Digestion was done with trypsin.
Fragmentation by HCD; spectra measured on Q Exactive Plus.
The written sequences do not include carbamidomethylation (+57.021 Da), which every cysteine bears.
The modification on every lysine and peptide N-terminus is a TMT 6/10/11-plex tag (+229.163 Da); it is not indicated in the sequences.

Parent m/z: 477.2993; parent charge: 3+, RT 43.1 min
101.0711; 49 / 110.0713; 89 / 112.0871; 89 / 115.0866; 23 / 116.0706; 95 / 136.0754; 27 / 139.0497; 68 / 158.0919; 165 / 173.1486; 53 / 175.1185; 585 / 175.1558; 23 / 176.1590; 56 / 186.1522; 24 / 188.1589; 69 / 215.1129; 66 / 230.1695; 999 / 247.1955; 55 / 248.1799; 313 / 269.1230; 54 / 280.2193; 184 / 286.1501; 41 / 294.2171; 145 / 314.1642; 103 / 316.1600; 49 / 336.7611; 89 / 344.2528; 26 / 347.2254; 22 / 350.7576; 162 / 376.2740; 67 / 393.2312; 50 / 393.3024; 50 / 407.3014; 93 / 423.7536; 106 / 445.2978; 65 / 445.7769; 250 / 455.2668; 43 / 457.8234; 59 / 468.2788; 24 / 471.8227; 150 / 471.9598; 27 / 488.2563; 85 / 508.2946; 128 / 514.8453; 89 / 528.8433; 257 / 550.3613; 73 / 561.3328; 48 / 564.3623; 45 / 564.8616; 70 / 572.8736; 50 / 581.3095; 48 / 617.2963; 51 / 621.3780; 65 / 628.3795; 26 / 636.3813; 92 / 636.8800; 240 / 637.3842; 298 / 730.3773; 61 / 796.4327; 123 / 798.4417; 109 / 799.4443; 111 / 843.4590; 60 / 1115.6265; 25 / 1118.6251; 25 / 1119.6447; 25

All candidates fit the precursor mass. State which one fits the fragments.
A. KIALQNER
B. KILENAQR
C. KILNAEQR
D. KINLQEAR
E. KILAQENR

B, sequence KILENAQR. Match counts for b and y ions: 5 for A, 11 for B, 8 for C, 5 for D and 7 for E.

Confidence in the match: almost certain
What each peak is:
- y1, 175.1185
- y4, 488.2563
- y5, 617.2963
- y6, 730.3773
- y7, 843.4590
- b1^2, 294.2171
- b2^2, 350.7576
- b3^2, 407.3014
- b4^2, 471.8227
- b5^2, 528.8433
- b6^2, 564.3623
- y1-NH3, 158.0919
- y2-NH3, 286.1501
- immonium Q, 101.0711
- immonium R-NH3, 112.0871
- cleaved tag, 230.1695